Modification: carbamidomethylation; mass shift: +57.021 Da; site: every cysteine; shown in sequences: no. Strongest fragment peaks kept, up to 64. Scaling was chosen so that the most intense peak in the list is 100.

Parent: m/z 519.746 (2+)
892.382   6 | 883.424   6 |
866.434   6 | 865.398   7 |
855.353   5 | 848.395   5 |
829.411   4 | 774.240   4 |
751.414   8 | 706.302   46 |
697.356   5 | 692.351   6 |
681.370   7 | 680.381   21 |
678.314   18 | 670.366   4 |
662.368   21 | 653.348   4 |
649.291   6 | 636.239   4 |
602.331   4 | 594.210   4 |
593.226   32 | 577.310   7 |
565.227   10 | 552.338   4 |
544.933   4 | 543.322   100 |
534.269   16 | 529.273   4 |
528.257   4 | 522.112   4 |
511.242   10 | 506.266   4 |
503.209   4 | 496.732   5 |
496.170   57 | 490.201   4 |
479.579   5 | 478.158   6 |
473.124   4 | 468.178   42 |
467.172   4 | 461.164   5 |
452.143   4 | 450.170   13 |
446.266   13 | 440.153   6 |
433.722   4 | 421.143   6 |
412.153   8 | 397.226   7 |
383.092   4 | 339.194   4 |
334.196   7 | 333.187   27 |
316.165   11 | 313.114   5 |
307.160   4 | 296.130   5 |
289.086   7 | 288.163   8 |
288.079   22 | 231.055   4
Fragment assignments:
mz,ion
288.079,b3
316.165,y2-17
333.187,y2
433.722,y7(2+)
446.266,y3
468.178,a5
478.158,b5-18
496.170,b5
511.242,precursor-17(2+)
543.322,y4
565.227,a6
593.226,b6
678.314,a7
680.381,y5
706.302,b7
751.414,y6
866.434,y7
892.382,b8
Candidate sequences:
#1 GDDAHPLWK, probability 0.99
Modified residues: none
Molecular formula: C47H67N13O14
Explained intensity: 62%
Bond coverage: 7 of 8
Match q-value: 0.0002
Neutral mass: 1037.477 Da
Termini: one end was not made by the enzyme
Order not shown by the fragments: G1-D2

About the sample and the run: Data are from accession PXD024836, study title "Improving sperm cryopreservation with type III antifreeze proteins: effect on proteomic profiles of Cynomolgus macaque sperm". Conditions of this sample: organism: Macaca fascicularis; material: sperm. enzyme=trypsin. Instrument = timsTOF Pro.